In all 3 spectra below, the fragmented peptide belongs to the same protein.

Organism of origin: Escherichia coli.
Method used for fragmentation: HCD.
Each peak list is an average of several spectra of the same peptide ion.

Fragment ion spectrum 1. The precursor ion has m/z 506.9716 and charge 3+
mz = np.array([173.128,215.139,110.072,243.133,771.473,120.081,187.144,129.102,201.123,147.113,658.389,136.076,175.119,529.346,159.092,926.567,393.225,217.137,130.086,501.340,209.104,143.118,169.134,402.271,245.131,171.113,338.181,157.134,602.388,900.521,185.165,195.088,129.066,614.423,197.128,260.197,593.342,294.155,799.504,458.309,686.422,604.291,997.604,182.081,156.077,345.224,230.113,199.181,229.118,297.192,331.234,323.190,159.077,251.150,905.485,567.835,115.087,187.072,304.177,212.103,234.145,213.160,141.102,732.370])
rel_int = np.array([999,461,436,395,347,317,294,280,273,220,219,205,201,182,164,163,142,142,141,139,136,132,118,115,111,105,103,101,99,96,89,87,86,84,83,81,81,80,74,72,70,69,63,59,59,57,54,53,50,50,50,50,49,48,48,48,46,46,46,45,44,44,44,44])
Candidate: SLALHAPSQIVAAIK (prob. 0.99)
Fragment matches:
110.07  immonium H
129.10  y1-H2O
130.09  y1-NH3
147.11  y1
173.13  a2
201.12  b2
260.20  y2
331.23  y3
393.23  int(ALHA)
402.27  y4
501.34  y5
567.84  y11 2+
593.34  b6
614.42  y6
905.49  b9
926.57  y9
997.60  y10

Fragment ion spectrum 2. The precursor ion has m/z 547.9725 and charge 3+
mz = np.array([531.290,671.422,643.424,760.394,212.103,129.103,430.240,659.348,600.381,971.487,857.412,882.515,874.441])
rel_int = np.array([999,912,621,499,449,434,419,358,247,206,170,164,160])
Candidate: RKTTLAPNTQTASPR (prob. 0.99)
Fragment matches:
212.10  int(PN)
430.24  y4
531.29  y5
600.38  b5
643.42  a6
659.35  y6
671.42  b6
760.39  y7
857.41  y8-NH3
874.44  y8
882.52  b8
971.49  y9

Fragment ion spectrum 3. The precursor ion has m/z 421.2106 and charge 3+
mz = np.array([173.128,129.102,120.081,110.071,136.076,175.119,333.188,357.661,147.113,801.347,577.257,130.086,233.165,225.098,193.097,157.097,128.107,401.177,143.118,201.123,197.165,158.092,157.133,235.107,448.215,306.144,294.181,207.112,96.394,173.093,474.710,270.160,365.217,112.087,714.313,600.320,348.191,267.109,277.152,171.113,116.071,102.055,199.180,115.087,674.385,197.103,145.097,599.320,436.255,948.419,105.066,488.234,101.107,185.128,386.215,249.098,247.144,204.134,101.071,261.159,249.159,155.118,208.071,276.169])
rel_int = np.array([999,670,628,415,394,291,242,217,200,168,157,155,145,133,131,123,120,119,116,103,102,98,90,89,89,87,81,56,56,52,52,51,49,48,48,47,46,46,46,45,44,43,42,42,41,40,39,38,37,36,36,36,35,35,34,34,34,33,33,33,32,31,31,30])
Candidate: SIIFSHEDGTR (prob. 0.99)
Fragment matches:
102.06  immonium E
110.07  immonium H
112.09  immonium R-NH3
120.08  immonium F
158.09  y1-NH3
173.13  a2
175.12  y1
197.10  int(SH-CO)
201.12  b2
207.11  int(FS-CO)
225.10  int(SH)
233.17  int(IF-CO)
235.11  int(FS)
249.10  int(HE-H2O)
261.16  int(IF)
267.11  int(HE)
276.17  y2
333.19  y3
348.19  int(IFS)
357.66  y6 2+
401.18  y7 2+
448.22  y4
474.71  y8 2+
577.26  y5
714.31  y6
801.35  y7
948.42  y8

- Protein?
  Lactose operon repressor (lacI, P03023).

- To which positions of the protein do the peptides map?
  SLALHAPSQIVAAIK (70-84), SIIFSHEDGTR (158-168), RKTTLAPNTQTASPR (326-340).

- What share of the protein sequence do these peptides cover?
  11% (41 of 360 residues).